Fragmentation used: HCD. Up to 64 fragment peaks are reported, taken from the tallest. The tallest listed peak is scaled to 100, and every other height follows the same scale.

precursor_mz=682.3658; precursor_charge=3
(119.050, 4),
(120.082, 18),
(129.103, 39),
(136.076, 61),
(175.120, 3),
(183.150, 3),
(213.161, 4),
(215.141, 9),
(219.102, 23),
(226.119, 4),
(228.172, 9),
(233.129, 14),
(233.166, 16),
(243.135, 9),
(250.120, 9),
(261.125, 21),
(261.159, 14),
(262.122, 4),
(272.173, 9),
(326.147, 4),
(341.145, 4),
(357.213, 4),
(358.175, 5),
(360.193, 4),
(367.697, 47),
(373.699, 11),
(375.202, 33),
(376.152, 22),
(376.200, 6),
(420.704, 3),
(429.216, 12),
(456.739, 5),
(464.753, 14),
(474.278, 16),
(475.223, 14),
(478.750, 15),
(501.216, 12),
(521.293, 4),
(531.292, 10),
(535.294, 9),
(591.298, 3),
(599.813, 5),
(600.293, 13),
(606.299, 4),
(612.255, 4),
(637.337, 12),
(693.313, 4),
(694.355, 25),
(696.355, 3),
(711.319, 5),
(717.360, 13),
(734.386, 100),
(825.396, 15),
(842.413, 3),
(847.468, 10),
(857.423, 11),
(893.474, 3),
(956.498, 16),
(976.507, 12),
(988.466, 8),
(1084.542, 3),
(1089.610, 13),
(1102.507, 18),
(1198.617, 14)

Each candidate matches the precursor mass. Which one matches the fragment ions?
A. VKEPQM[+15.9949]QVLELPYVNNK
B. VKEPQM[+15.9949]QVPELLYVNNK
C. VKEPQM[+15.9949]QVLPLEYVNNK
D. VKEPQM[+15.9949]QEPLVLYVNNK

A, which is VKEPQM[+15.9949]QVLELPYVNNK. Counting the matched b and y ions gives 17 for A, 10 for B, 12 for C and 7 for D.

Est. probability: 99%
Assignments: y6 (734.386), Imm-Y (136.076), y6^2+ (367.697), y1-H2O (129.103), y3 (375.202), int PY (261.125), b8 (956.498), b8^2+ (478.750), b10 (1198.617), y2 (261.159), int PY-CO (233.129), y9 (1089.610), y6-NH3 (717.360), b7^2+ (429.216), y8 (976.507), int PQM[+15.9949]Q (501.216), y5 (637.337), b7 (857.423), y7 (847.468), int LE (243.135), b2 (228.172), int LE-CO (215.141), b9^2+ (535.294), b10^2+ (599.813), y3-NH3 (358.175), int PQ (226.119), b3 (357.213), int PYV (360.193), int VL (213.161), b12-NH3^2+ (696.355), b7-NH3^2+ (420.704), b10-NH3^2+ (591.298)